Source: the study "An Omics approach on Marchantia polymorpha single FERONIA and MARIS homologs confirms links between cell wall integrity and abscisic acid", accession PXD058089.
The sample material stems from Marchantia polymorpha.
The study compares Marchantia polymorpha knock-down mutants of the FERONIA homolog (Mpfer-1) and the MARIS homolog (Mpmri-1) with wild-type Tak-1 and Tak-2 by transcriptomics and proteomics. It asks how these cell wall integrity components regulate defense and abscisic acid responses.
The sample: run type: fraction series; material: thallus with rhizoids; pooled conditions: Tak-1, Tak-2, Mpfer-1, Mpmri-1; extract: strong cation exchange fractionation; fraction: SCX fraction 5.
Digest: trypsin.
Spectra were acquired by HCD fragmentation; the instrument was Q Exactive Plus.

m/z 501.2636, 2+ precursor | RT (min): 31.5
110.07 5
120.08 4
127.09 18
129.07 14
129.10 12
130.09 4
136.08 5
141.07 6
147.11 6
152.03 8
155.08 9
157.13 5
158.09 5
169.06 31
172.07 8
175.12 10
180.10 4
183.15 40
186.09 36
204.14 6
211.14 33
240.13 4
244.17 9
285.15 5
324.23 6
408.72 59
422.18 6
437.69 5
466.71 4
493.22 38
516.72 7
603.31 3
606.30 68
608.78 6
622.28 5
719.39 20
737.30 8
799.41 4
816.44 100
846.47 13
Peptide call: GQPLIAC(cam)SR (confidence 99%)
Monoisotopic mass: 1000.5124 Da; Cleavages seen: 6 of 8; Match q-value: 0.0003; Taxon: Marchantia polymorpha; Measured neutral mass: 1000.513 Da; Order not fixed by the main ion series: G1-Q2, C7-S8
Peak annotations:
y7: 816.44
y5: 606.30
y7++: 408.72
int. PL-CO: 183.15
y4: 493.22
b2: 186.09
int. PL: 211.14
b2-NH3: 169.06
y6: 719.39
y1: 175.12
y3: 422.18
int. PLI: 324.23
a2: 158.09
y7-NH3: 799.41